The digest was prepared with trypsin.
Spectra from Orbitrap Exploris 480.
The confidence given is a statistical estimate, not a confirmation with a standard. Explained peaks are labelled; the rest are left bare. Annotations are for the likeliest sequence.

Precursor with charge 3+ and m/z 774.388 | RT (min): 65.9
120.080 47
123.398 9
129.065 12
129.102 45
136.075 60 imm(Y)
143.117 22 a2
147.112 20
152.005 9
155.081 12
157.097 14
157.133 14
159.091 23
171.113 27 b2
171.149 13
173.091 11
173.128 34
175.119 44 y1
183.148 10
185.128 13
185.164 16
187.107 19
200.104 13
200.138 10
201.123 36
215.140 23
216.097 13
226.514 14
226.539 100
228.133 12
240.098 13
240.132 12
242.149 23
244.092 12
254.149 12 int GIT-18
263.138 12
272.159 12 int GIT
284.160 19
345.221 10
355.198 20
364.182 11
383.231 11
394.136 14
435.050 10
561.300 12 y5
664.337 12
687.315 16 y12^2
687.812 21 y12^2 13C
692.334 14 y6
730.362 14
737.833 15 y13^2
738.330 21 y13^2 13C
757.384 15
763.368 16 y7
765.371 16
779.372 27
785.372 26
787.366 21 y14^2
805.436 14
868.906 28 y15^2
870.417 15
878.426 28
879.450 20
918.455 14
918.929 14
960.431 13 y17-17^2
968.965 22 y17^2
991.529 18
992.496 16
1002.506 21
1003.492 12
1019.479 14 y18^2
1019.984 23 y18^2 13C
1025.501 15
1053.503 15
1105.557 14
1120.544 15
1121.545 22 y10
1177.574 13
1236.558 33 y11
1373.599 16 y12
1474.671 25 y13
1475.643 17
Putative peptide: LGITTVYVTHDQTEAMTLGDR
Est. probability: 0.99
Alternative assignments: none
Backbone bonds with an ion: 13 of 20